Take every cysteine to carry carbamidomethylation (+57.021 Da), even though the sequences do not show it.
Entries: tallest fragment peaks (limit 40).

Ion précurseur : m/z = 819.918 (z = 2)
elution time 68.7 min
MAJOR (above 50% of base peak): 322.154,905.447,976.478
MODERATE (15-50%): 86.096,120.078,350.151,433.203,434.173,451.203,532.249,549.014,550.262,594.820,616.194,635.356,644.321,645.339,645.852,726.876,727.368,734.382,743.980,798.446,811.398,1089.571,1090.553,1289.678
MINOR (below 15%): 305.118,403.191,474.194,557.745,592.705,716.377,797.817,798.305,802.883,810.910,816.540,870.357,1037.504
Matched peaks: y7 = 905.447, y8 +A = 976.478, y9 +I = 1089.571, y10 2+ +V = 594.820, y11 +T = 1289.678, y11 2+ = 645.339, y12 2+ +Y = 726.876, b2 +WY = 350.151, b3 +T = 451.203, b4 +V = 550.262, b6 +IA = 734.382, b4-H2O = 532.249, b6-H2O = 716.377, a2 = 322.154, prec-H2O 2+ = 810.910, prec-NH3 2+ = 811.398, imm. L/I = 86.096
Leading candidate: WYTVIAPENFDRK
Match confidence: 0.99
Lower-ranked matches: -
Theoretical neutral mass: 1637.8202 Da | Intensity explained: 65% | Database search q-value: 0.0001 | Protein's organism: Haloferax mediterranei | Precursor neutral mass: 1637.821 Da | Order not fixed by the main ion series: P7-K13

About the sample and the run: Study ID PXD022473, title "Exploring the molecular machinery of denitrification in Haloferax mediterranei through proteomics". The sample was sourced from Haloferax mediterranei ATCC 33500. Sample conditions: strain: R-4 (ATCC 33500); material: membrane fraction (detergent micelles); genotype: wild type; treatment: anaerobic with 50 mM nitrate (denitrifying); time: 6 days anaerobic incubation; medium: 20% salt water with 0.5% yeast extract; extract: Triton X-100 solubilised membrane proteins; method: reversed-phase peptide LC, positive ESI QTOF, Auto MS/MS. The enzyme used for digestion was trypsin. The spectra were recorded with CID fragmentation.